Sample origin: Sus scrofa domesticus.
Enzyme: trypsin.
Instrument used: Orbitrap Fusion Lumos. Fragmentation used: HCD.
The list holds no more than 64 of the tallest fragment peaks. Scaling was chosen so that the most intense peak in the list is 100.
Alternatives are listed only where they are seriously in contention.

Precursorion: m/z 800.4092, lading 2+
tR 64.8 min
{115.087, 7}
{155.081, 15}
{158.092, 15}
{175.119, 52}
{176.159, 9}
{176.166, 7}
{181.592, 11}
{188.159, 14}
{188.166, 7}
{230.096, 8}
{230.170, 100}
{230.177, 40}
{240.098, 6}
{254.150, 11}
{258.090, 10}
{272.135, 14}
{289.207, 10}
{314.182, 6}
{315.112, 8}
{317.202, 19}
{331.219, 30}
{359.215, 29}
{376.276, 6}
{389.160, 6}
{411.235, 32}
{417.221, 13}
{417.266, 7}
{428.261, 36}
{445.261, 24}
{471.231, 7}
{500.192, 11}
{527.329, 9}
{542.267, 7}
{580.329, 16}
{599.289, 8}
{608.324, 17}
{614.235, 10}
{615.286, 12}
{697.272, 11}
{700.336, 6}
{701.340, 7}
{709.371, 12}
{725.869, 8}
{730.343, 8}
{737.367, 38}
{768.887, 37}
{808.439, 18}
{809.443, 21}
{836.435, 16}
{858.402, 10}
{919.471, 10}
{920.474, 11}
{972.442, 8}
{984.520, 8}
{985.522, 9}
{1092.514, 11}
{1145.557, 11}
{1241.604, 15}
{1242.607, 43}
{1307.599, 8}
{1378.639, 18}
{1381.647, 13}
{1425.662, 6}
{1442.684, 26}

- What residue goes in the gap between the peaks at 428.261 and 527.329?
  That is a gap of 99.068, so it matches valine (V) (residue mass 99.068).

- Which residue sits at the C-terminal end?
  Arginine, i.e. R.

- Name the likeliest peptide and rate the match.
  1) [+229.1629]-EPC[+57.0215]GGQNTVPGVR (0.99)

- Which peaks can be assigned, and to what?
  158.092 y1-NH3, 175.119 y1, 230.170 cleaved tag, 254.150 internal VPG, 314.182 y3-NH3, 315.112 internal PC[+57.0215]G, 331.219 a1, 359.215 b1, 411.235 y4-NH3, 428.261 y4, 500.192 internal PC[+57.0215]GGQ, 527.329 y5, 614.235 internal PC[+57.0215]GGQN, 730.343 b5, 858.402 b6, 972.442 b7, 984.520 y10, 985.522 y10 M+1, 1241.604 y12
Likely interfering peptide: [+229.1629]-SQYEVM[+15.9949]AEQNR, 2+, precursor 800.38. Ions: 417.221 y3, 445.261 b2, 608.324 b3, 737.367 b4, 836.435 b5